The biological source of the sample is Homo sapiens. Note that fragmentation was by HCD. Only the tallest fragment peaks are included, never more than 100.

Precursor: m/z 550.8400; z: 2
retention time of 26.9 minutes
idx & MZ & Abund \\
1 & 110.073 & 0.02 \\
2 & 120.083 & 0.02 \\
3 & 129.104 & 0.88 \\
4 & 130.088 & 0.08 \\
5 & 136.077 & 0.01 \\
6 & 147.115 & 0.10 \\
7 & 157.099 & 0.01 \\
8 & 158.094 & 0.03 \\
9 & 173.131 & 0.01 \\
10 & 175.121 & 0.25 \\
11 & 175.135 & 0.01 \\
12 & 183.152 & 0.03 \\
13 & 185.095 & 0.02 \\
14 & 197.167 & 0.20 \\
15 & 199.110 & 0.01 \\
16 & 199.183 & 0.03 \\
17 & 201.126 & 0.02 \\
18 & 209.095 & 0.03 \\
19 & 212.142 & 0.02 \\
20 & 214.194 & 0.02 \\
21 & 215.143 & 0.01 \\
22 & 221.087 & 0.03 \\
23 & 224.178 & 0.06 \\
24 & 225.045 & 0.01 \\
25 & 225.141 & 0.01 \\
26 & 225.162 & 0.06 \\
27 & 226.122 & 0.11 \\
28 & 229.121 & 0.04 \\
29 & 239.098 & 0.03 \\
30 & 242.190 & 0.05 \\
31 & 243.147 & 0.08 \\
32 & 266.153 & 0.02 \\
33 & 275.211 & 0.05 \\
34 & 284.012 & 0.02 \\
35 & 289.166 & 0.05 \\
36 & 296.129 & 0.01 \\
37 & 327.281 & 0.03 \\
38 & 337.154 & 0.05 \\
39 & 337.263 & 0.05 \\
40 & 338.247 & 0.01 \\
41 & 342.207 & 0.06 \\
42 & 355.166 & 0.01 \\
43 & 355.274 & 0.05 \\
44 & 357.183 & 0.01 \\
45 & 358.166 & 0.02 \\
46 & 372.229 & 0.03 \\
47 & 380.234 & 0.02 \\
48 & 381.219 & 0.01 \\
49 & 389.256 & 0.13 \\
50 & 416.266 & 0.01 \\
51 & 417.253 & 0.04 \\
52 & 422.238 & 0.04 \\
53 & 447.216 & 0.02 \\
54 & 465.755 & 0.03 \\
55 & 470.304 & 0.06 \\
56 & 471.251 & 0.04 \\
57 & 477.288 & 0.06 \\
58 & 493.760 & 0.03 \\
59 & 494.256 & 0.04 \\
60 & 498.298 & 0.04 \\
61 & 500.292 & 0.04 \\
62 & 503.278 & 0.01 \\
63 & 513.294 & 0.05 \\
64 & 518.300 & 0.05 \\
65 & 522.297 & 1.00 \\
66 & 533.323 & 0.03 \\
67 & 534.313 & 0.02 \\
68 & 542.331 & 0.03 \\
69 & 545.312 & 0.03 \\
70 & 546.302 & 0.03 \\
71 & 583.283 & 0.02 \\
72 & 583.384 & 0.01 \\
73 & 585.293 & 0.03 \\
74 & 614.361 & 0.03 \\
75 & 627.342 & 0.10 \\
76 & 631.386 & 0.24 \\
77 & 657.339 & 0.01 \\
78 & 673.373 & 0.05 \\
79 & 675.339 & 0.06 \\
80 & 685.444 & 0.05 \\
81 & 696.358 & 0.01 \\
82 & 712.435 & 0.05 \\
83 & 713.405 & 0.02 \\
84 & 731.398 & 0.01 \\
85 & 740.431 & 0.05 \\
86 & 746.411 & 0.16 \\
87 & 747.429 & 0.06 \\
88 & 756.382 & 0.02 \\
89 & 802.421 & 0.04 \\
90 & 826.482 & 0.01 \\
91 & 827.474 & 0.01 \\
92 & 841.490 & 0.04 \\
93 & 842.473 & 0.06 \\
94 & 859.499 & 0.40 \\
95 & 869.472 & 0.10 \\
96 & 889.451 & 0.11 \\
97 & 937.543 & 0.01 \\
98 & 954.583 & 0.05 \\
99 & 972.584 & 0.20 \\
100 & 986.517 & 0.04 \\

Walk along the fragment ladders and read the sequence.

Precursor record: m/z 550.8400 | charge 2+ | neutral mass 1099.665 Da.

y ions, from the C-terminus, starting at water plus a proton (19.018):
y1 147.115: +128.097 = K
y2 275.211: +128.096 = K
y3 389.256: +114.045 = N
y4 518.300: +129.044 = E
y5 631.386: +113.086 = L/I
y6 746.411: +115.025 = D
y7 859.499: +113.088 = L/I
y8 972.584: +113.085 = L/I
From the last y ion up to MH+: 128.09 = K

From the N-terminus, the b series, with one proton (1.007) as its origin:
b2 242.190: +241.183 = possibly K + L/I (order not shown)
b3 355.274: +113.084 = L/I
b4 470.304: +115.030 = D
b5 583.384: +113.080 = L/I
b6 712.435: +129.051 = E
b7 826.482: +114.047 = N
b8 954.583: +128.101 = K
From: last b ion; to: whole peptide (MH+ - H2O); difference: 128.08 = K

The peptide KILDLENKK is the match, with a theoretical mass of 1099.660 Da. These steps cannot tell L from I.

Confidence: firm, 99%
Peak assignments: y1-H2O at 129.10, y7 at 859.50, y5 at 631.39, y8 at 972.58, y6 at 746.41, y3 at 389.26, y1 at 147.12, y1-NH3 at 130.09, b2-NH3 at 225.16, b2-H2O at 224.18, int ILD at 342.21, y7-NH3 at 842.47, b4 at 470.30, b8 at 954.58, y2 at 275.21, b2 at 242.19, y4 at 518.30, b3 at 355.27, b3-H2O at 337.26, b6 at 712.44, y7-H2O at 841.49, int LDLE at 471.25, y4-H2O at 500.29, a3 at 327.28, precursor-NH3 2+ at 542.33, y3-NH3 at 372.23, y5-NH3 at 614.36, a2 at 214.19, int DLE at 358.17, int LEN at 357.18, b8-NH3 at 937.54, b7 at 826.48, b3-NH3 at 338.25, b5 at 583.38